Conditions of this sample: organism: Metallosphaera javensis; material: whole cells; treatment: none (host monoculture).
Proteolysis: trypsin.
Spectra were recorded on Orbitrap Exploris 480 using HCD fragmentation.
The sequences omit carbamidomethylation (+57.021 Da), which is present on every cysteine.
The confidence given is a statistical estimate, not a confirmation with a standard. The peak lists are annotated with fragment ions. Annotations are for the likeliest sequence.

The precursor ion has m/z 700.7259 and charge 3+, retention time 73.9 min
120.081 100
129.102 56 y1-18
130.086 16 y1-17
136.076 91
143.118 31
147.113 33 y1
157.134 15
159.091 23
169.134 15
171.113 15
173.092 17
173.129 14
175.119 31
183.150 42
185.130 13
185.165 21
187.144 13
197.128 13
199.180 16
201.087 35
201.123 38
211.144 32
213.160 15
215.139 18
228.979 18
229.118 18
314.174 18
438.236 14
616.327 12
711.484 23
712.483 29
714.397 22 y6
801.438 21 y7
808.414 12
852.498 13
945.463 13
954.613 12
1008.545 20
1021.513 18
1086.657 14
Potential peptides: {"GKEVTLTIAMAAISPLIEDK": 0.60, "none of these": 0.40}
Measured neutral mass: 2099.156 Da